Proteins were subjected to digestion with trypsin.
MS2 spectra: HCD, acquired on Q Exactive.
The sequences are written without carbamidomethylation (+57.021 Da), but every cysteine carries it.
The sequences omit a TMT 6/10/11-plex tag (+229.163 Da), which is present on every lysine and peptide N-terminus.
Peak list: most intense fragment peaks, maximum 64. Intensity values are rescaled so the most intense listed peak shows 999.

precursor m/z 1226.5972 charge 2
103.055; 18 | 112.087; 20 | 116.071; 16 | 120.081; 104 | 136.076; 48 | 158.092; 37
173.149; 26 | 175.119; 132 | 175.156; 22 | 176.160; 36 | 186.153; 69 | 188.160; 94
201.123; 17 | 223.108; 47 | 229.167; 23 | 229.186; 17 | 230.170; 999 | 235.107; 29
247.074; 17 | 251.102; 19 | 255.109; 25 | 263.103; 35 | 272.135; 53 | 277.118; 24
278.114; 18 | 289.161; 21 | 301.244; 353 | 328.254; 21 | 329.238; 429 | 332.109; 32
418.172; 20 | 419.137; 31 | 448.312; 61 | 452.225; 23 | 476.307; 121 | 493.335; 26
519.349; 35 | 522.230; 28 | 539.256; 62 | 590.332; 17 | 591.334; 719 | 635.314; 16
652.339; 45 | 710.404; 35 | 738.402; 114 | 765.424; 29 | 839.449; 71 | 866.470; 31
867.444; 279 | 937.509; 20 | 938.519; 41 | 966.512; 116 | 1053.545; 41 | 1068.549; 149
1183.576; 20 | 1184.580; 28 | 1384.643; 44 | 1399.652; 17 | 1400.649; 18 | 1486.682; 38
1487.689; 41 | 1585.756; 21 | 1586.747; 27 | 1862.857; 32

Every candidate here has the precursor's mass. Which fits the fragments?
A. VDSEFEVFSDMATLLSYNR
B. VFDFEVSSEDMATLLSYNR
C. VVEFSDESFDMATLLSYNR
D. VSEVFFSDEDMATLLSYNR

Which one? B, VFDFEVSSEDMATLLSYNR. Matched ions (b and y): 13 for A, 21 for B, 13 for C and 14 for D.

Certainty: 99%
Assigned peaks: imm(R-17) = 112.087; imm(F) = 120.081; imm(Y) = 136.076; y(1)-17 = 158.092; y(1) = 175.119; internal-LS = 201.123; internal-SY-28 = 223.108; whole tag = 230.170; internal-FD-28 = 235.107; internal-DM = 247.074; internal-SY = 251.102; internal-FD = 263.103; y(2)-17 = 272.135; internal-FE = 277.118; internal-YN = 278.114; y(2) = 289.161; a(1) = 301.244; b(1) = 329.238; internal-SED = 332.109; internal-SSED = 419.137; a(2) = 448.312; y(3) = 452.225; b(2) = 476.307; y(4)-17 = 522.230; y(4) = 539.256; b(3) = 591.334; y(5)-17 = 635.314; y(5) = 652.339; a(4) = 710.404; b(4) = 738.402; y(6) = 765.424; a(5) = 839.449; y(7) = 866.470; b(5) = 867.444; y(8) = 937.509; a(6) = 938.519; b(6) = 966.512; b(7) = 1053.545; y(9) = 1068.549; y(10) = 1183.576; y(10) M+1 = 1184.580; b(10) = 1384.643; y(12) = 1399.652; y(12) M+1 = 1400.649; y(13) = 1486.682; y(13) M+1 = 1487.689; y(14) = 1585.756; y(14) M+1 = 1586.747